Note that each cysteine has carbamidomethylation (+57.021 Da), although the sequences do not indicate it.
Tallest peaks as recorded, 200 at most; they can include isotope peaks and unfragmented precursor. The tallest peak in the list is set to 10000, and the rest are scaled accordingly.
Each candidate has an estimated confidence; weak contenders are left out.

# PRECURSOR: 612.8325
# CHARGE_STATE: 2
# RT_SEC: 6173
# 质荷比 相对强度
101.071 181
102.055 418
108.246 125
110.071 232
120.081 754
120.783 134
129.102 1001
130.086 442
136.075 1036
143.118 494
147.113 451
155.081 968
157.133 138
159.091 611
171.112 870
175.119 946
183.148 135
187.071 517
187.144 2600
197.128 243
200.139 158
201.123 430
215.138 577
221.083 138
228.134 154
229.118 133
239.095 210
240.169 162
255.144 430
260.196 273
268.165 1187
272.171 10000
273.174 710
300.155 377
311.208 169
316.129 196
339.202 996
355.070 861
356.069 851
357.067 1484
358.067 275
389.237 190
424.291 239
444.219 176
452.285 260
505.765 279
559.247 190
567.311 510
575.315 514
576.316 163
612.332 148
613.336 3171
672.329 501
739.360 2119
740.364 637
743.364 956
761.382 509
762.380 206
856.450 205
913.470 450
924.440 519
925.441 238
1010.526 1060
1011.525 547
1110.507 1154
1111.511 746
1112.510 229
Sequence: TLPGLALDGDPR, very strong
Elemental formula: C53H89N15O18; Monoisotopic mass: 1223.6510 Da; Error: -0.5 ppm; Share of listed intensity explained: 54%; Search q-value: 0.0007; Measured neutral mass: 1223.650 Da
Peak labels: 143.118 = GL-28 internal | 155.081 = PG internal | 171.112 = GL internal | 175.119 = y1 | 187.144 = a2 | 197.128 = b2-18 | 201.123 = LD-28 internal | 215.138 = b2 | 229.118 = LD internal | 255.144 = y2-17 | 268.165 = LPG internal | 272.171 = y2 | 273.174 = y2 isotope | 300.155 = ALD internal | 339.202 = PGLA internal | 444.219 = y4 | 452.285 = PGLAL internal | 505.765 = y10(2+) | 559.247 = y5 | 567.311 = PGLALD internal | 672.329 = y6 | 743.364 = y7 | 856.450 = y8 | 913.470 = y9 | 1010.526 = y10 | 1011.525 = y10 isotope

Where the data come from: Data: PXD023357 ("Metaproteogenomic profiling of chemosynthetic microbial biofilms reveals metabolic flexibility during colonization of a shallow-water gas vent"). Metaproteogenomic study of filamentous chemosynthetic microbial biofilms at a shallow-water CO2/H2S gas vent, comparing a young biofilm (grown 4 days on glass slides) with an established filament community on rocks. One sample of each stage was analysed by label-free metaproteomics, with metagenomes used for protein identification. Proteins extracted in Laemmli buffer with DTT, sonication, 95 °C, then urea; SDS-PAGE in-gel tryptic digest; label-free nanoLC-MS/MS on C18 with Q Exactive HF, data-dependent top-20 HCD; X!Tandem search against metagenomes. The sample: organism: microbial mat metagenome (Epsilon- and Gammaproteobacteria); material: filamentous microbial biofilm; setting: shallow-water marine gas vent, about 3 m depth; extract: total protein, Laemmli buffer and urea, in-gel trypsin digest; method: label-free nanoLC-MS/MS, C18, Q Exactive HF, data-dependent acquisition. The enzyme used for digestion was trypsin.